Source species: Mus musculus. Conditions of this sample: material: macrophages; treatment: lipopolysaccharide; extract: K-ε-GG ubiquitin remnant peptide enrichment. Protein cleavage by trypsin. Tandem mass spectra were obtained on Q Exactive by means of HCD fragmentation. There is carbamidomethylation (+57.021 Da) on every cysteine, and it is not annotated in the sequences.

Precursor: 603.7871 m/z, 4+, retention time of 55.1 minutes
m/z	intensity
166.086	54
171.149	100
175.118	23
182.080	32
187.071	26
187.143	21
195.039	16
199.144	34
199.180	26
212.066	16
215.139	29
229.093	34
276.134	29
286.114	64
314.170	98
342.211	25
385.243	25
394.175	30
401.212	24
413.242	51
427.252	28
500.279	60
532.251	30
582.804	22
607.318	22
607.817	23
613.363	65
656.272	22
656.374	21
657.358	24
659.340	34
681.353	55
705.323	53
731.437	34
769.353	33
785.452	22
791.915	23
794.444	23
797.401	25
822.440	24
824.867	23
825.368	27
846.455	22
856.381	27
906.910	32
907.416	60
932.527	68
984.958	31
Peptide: SGEGLGVFQQSSK(gg)HSLFDSCK
Match confidence: highly likely, 90%
Formula: C102H158N30O36S
Theoretical neutral mass: 2411.1176 Da
Intensity explained: 20%
Bonds covered: 7 of 20
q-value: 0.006
Source protein: Solute carrier family 15 member 4 (Slc15a4, Q91W98)
Taxon: Mus musculus
Measured neutral mass: 2411.119 Da
Residues whose order the peaks leave open: S1-L5, G6-V7, F8-Q10, S11-H14, F17-D18, S19-K21
Fragment annotation: {"907.416": "y14(2+) isotope", "705.323": "y11(2+)", "769.353": "y6", "906.910": "y14(2+)", "984.958": "y16(2+)", "394.175": "y3", "825.368": "y13-NH3(2+) isotope", "856.381": "y7", "824.867": "y13-NH3(2+)", "656.272": "y5"}